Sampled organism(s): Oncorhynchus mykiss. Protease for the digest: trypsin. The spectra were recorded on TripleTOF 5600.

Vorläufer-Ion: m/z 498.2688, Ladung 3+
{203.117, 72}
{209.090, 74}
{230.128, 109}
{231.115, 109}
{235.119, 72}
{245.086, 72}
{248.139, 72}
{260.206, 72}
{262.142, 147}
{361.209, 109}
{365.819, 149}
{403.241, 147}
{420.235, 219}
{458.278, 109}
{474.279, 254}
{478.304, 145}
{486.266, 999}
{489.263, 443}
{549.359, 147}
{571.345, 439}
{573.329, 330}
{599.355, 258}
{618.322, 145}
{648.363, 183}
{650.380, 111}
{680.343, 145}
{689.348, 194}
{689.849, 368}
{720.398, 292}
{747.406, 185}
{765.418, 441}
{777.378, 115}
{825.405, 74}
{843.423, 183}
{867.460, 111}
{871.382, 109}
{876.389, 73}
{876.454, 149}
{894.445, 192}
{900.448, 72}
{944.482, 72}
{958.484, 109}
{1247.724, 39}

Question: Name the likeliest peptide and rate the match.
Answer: RISEIEDTAFLAK
How sure: 99%

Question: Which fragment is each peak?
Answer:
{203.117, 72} ?
{209.090, 74} ?
{230.128, 109} ?
{231.115, 109} ?
{235.119, 72} ?
{245.086, 72} ?
{248.139, 72} ?
{260.206, 72} ?
{262.142, 147} ?
{361.209, 109} ?
{365.819, 149} ?
{403.241, 147} ?
{420.235, 219} ?
{458.278, 109} ?
{474.279, 254} ?
{478.304, 145} y4
{486.266, 999} b4
{489.263, 443} ?
{549.359, 147} ?
{571.345, 439} ?
{573.329, 330} ?
{599.355, 258} b5
{618.322, 145} ?
{648.363, 183} ?
{650.380, 111} y6
{680.343, 145} ?
{689.348, 194} ?
{689.849, 368} ?
{720.398, 292} ?
{747.406, 185} y7-H2O
{765.418, 441} y7
{777.378, 115} ?
{825.405, 74} b7-H2O
{843.423, 183} b7
{867.460, 111} ?
{871.382, 109} ?
{876.389, 73} ?
{876.454, 149} y8-H2O
{894.445, 192} y8
{900.448, 72} ?
{944.482, 72} b8
{958.484, 109} ?
{1247.724, 39} ?

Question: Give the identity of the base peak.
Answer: The peak at m/z 486.266 is the ion b4, which here means the first 4 residues (RISE), charge 1+.

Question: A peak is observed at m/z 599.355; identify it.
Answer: The signal at m/z 599.355 corresponds to b5, namely the first 5 residues (RISEI), charge 1+.

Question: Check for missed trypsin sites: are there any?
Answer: 1 in total, after R1.